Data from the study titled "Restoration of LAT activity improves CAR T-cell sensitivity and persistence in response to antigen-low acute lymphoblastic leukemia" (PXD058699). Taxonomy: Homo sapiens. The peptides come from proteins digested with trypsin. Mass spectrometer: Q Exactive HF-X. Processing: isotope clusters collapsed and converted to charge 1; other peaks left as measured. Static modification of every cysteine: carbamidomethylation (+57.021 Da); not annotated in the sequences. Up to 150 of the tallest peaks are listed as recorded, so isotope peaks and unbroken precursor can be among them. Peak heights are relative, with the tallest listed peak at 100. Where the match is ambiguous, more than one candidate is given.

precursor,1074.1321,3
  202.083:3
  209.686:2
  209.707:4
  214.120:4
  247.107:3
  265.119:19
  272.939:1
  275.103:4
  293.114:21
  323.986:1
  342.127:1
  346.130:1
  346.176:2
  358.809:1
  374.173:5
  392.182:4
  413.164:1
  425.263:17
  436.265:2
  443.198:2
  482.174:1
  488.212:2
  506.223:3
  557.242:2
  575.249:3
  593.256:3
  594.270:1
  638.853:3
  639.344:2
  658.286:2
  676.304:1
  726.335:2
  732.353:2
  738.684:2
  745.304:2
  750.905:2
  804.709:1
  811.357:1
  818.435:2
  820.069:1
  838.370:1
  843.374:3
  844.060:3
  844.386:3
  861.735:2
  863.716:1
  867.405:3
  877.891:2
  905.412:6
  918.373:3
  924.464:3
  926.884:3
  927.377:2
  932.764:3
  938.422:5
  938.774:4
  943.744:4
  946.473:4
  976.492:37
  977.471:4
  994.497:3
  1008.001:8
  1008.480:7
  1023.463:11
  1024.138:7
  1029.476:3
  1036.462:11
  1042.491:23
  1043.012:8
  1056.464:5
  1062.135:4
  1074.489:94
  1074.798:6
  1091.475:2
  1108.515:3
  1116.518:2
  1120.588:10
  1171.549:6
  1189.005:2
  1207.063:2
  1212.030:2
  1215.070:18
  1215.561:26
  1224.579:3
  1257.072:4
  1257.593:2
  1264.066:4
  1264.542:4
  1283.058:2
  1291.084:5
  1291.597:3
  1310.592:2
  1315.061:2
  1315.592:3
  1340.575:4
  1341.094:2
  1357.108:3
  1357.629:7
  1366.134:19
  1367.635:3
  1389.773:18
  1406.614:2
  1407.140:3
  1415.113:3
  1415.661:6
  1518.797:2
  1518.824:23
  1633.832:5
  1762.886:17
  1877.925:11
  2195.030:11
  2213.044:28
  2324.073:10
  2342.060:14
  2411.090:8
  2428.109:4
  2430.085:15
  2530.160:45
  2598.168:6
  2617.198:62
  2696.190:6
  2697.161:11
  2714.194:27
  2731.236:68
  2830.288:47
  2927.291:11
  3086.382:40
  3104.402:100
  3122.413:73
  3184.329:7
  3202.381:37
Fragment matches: 425.263 is y3; 924.464 is y7; 1120.588 is y9; 638.853 is y10 2+; 1389.773 is y11; 1518.824 is y12; 1633.832 is y13; 1762.886 is y14; 1877.925 is y15; 1008.001 is y16 2+; 1091.475 is y17 2+; 1264.066 is y20 2+; 1415.113 is y23 2+; 943.744 is y23 3+; 293.114 is b2; 392.182 is b3; 506.223 is b4; 593.256 is b5; 750.905 is y12-H2O 2+; 1042.491 is y17-H3PO4 2+; 2213.044 is y18-H3PO4; 2342.060 is y19-H3PO4; 1171.549 is y19-H3PO4 2+; 1212.030 is y19-NH3 2+; 1215.070 is y20-H3PO4 2+; 2530.160 is y21-H3PO4; 2617.198 is y22-H3PO4; 2731.236 is y23-H3PO4; 1366.134 is y23-H3PO4 2+; 1406.614 is y23-NH3 2+; 2830.288 is y24-H3PO4; 1415.661 is y24-H3PO4 2+; 275.103 is b2-H2O; 374.173 is b3-H2O; 488.212 is b4-H2O; 575.249 is b5-H2O; 676.304 is b6-H2O; 265.119 is a2; 202.083 is internal NS; 214.120 is internal VN; 1215.561 is y20-H3PO4 2+ isotope
Ranking:
* EYVNSTSEES(ph)HDEDEIRPVQQQDLHR (very strong, 99%)
Modified residues: phosphorylation on S10; Elemental formula: C129H199N40O55P; Error: +0.1 ppm; Explained intensity: 44%; Source protein: Outer mitochondrial transmembrane helix translocase (ATAD1, Q8NBU5); Residues: 313-338; Taxon: Homo sapiens